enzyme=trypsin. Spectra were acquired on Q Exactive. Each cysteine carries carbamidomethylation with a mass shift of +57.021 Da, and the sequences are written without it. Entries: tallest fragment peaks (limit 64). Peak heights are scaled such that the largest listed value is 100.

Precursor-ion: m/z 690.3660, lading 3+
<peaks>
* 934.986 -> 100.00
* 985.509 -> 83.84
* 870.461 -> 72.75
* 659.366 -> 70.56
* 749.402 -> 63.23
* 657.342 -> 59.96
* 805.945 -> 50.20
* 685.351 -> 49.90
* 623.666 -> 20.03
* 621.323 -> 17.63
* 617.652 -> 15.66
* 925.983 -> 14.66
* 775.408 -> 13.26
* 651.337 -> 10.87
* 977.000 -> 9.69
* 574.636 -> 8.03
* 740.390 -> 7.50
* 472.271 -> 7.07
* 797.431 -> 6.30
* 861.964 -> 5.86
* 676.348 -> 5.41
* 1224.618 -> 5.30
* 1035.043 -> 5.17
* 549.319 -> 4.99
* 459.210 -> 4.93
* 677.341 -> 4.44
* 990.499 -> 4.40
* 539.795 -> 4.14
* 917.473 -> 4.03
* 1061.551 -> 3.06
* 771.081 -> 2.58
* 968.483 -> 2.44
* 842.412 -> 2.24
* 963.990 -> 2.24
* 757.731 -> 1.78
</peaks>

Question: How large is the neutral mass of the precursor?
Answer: The calculation (m/z − 1.00728) × 3 returns 2068.076 Da.

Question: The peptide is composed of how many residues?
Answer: Number of residues: 16.

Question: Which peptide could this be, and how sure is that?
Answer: VTEELKQYFRPEFLNR
Match probability: 0.99
Other possibilities: none close

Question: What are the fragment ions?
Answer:
ion	m/z
y4	549.319
y6 +PE	775.408
y8(2+) +FR	539.795
y9(2+) +Y	621.323
y10(2+) +Q	685.351
y11(2+) +K	749.402
y12(2+) +L	805.945
y13(2+) +E	870.461
y14(2+) +E	934.986
y15(2+) +T	985.509
y15(3+)	657.342
b4	459.210
y8-NH3	1061.551
y9-NH3	1224.618
y10-H2O(2+)	676.348
y11-H2O(2+)	740.390
y12-NH3(2+)	797.431
y13-NH3(2+)	861.964
y14-H2O(2+)	925.983
y15-NH3(2+)	977.000
p(2+)	1035.043